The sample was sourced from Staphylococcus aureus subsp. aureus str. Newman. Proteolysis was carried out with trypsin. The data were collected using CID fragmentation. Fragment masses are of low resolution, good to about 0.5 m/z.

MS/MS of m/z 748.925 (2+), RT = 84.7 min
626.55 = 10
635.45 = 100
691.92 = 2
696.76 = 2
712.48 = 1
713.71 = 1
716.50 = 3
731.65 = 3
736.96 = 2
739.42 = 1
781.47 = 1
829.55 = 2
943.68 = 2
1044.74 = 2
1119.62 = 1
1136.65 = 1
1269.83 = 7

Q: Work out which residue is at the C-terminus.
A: Lysine, symbol K.

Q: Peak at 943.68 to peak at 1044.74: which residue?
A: They sit 101.06 apart, and that matches threonine (T) (residue mass 101.05).

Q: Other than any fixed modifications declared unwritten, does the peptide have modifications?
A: No, nothing to report.

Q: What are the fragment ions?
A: y6 716.50 | y8 +NI 943.68 | y9 +T 1044.74 | y11 +PQ 1269.83 | y11²⁺ 635.45 | y12²⁺ +L 691.92 | b7 781.47 | b10 +NQL 1136.65 | y11-H2O²⁺ 626.55 | b10-NH3 1119.62

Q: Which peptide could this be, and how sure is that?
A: NLPQTNINQLLTK - 0.99